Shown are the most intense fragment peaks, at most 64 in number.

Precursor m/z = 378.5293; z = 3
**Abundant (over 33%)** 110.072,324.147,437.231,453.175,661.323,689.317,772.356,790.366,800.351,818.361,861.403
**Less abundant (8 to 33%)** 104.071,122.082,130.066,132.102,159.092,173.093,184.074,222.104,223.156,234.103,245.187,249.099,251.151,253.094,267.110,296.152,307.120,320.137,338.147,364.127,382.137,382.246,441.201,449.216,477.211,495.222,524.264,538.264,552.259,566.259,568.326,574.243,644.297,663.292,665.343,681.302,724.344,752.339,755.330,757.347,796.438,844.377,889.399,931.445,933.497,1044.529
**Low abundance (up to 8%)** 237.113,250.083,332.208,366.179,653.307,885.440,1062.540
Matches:
1. AEHDLWHII | 0.99
Formula: C53H76N14O14 | Monoisotopic mass: 1132.5665 Da | Explained intensity: 41% | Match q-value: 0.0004 | Residues the ladder does not order: none
Explained peaks: H immonium 110.072 | y1 132.102 | W immonium 159.092 | a2 173.093 | y2 245.187 | b3-H2O 320.137 | b3 338.147 | int(EHD-H2O) 364.127 | int(HDL) 366.179 | int(EHD) 382.137 | y3 382.246 | int(LWH) 437.231 | b4 453.175 | int(EHDL) 495.222 | a5 538.264 | int(HDLW) 552.259 | b5 566.259 | y4 568.326 | a6 724.344 | b6 752.339 | y6 796.438 | a7 861.403 | b7 889.399 | y7 933.497 | y8-H2O 1044.529 | y8 1062.540

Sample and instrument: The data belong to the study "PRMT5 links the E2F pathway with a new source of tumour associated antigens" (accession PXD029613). The sample was prepared from Homo sapiens. The peptides were measured without protease digestion. Acquisition was done on Orbitrap Fusion Lumos.